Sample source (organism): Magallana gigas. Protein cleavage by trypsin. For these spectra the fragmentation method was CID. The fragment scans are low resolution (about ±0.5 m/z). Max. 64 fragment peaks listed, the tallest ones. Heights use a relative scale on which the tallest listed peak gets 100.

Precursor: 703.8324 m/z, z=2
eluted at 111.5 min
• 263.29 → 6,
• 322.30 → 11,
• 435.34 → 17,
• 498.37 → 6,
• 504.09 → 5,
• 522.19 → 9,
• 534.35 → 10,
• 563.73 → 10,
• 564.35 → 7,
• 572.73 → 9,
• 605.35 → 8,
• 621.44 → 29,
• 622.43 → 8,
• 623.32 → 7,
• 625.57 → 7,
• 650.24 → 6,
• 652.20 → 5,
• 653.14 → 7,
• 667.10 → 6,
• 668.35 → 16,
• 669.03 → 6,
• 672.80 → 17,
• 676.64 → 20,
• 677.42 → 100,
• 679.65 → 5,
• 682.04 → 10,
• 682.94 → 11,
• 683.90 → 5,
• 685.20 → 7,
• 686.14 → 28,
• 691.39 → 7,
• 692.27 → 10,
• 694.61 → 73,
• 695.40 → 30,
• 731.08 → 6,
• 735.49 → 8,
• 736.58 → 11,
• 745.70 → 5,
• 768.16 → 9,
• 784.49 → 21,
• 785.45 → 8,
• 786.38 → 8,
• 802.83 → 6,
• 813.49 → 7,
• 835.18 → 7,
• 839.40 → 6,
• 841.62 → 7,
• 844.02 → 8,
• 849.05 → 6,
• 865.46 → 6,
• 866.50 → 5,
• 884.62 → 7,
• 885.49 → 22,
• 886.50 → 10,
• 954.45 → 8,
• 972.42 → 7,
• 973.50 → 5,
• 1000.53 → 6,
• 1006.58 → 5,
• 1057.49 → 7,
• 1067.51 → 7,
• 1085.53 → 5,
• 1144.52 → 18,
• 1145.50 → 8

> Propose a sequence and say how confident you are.
FDSGDTYSVIFR (secure)

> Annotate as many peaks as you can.
322.30 → y2
435.34 → y3
534.35 → y4
621.44 → y5
784.49 → y6
885.49 → y7
1000.53 → y8
1144.52 → y10
572.73 → y10^2
522.19 → b5
972.42 → b9
1085.53 → b10
605.35 → b6-H2O
954.45 → b9-H2O
1067.51 → b10-H2O
694.61 → p-H2O^2
622.43 → y5 13C
785.45 → y6 13C
886.50 → y7 13C
973.50 → b9 13C
1145.50 → y10 13C

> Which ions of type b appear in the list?
b5, b9 and b10.

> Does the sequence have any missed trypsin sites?
Missed cleavages: none.

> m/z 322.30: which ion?
The identity of the m/z 322.30 peak is y2: the last 2 residues (FR), charge 1+.

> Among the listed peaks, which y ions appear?
y2, y3, y4, y5, y6, y7, y8 and y10.